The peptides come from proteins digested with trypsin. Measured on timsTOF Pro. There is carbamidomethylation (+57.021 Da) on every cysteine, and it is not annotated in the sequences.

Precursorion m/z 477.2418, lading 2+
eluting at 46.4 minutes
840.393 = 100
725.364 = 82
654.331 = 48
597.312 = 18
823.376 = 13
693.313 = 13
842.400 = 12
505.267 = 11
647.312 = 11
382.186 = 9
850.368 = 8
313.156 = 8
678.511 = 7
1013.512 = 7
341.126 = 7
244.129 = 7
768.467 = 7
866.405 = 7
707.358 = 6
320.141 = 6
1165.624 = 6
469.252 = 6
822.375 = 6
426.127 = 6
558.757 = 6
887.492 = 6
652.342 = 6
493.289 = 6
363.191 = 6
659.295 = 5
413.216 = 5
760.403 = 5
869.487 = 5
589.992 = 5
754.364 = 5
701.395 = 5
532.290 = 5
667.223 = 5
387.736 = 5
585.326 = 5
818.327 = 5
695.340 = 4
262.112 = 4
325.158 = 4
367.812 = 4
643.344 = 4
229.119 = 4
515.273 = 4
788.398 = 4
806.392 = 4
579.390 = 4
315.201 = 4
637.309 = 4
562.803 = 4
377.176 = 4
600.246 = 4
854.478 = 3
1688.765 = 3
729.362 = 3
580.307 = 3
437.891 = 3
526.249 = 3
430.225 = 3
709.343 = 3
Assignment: LDAGQRFF
Assignment confidence: 0.99
Modified residues: none
Chemical formula: C44H64N12O12
Mass error: -8.0 ppm
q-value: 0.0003
Order taken from the database: none
Annotated peaks: 313.156 is y2 | 469.252 is y3 | 597.312 is y4 | 654.331 is y5 | 725.364 is y6 | 363.191 is y6(2+) | 840.393 is y7 | 229.119 is b2 | 788.398 is b7 | 637.309 is y5-NH3 | 822.375 is y7-H2O | 823.376 is y7-NH3 | 760.403 is a7